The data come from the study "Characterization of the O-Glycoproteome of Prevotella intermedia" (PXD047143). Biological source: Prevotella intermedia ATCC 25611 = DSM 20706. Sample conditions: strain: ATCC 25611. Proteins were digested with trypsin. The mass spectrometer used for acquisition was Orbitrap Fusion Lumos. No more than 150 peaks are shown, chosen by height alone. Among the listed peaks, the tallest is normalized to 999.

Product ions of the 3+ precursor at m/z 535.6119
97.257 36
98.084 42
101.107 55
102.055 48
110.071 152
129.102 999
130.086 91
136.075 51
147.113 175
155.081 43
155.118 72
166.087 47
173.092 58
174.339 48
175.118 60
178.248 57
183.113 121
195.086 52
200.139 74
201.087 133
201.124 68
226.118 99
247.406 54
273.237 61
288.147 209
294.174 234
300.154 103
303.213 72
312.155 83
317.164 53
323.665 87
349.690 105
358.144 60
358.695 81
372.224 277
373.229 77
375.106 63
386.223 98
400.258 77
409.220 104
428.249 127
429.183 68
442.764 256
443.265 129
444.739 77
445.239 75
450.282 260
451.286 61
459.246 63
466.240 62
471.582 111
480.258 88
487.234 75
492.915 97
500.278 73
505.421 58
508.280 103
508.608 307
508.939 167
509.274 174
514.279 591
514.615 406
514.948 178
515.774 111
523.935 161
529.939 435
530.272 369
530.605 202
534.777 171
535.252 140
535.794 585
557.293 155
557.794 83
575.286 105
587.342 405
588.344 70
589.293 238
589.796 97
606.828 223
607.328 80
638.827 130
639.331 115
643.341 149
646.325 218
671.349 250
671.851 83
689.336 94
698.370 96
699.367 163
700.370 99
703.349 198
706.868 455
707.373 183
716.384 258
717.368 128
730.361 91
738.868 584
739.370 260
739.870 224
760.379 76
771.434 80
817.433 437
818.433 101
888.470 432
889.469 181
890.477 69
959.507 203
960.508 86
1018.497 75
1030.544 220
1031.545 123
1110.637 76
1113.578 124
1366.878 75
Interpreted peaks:
147.113 y1 +K
303.213 y2 +R
450.282 y3 +F
587.342 y4 +H
294.174 y4 2+
716.384 y5 +E
358.695 y5 2+
817.433 y6 +T
409.220 y6 2+
888.470 y7 +A
444.739 y7 2+
959.507 y8 +A
480.258 y8 2+
1030.544 y9 +A
515.774 y9 2+
589.293 y10 2+ +M[Oxidation]
638.827 y11 2+ +V
703.349 y12 2+ +E
738.868 y13 2+ +A
492.915 y13 3+
200.139 b2 +KA
428.249 b4 +EV
575.286 b5 +M[Oxidation]
288.147 b5 2+
646.325 b6 +A
323.665 b6 2+
717.368 b7 +A
1018.497 b10 +ATE
129.102 y1-H2O
130.086 y1-NH3
698.370 y5-H2O
349.690 y5-H2O 2+
1113.578 y10-CH4SO
557.293 y10-CH4SO 2+
606.828 y11-CH4SO 2+
671.349 y12-CH4SO 2+
706.868 y13-CH4SO 2+
730.361 y13-NH3 2+
183.113 b2-NH3
312.155 b3-NH3
101.107 a1
400.258 a4
514.279 prec-CH4SO 3+
529.939 prec-NH3 3+
155.081 internal-AT-H2O
173.092 internal-AT
201.087 internal-AE
102.055 imm(E)
110.071 imm(H)
445.239 y7 2+ isotope
451.286 y3 isotope
514.615 prec-CH4SO 3+ isotope
514.948 prec-CH4SO 3+ 2nd isotope
530.272 prec-NH3 3+ isotope
530.605 prec-NH3 3+ 2nd isotope
557.794 y10-CH4SO 2+ isotope
588.344 y4 isotope
589.796 y10 2+ isotope
607.328 y11-CH4SO 2+ isotope
639.331 y11 2+ isotope
671.851 y12-CH4SO 2+ isotope
707.373 y13-CH4SO 2+ isotope
739.370 y13 2+ isotope
739.870 y13 2+ 2nd isotope
818.433 y6 isotope
889.469 y7 isotope
890.477 y7 2nd isotope
960.508 y8 isotope
1031.545 y9 isotope
ID: KAEVM[Oxidation]AAATEHFRK
Match confidence: 0.99
Molecular formula: C69H113N21O21S; Monoisotopic mass: 1603.8141 Da; Backbone bonds with an ion: 13 of 13; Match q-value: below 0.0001
Probably mixed in: ADIKDGVPQK [z=2] - b3 300.154, y3 372.224, y6 643.341, b7 699.367, y7 771.434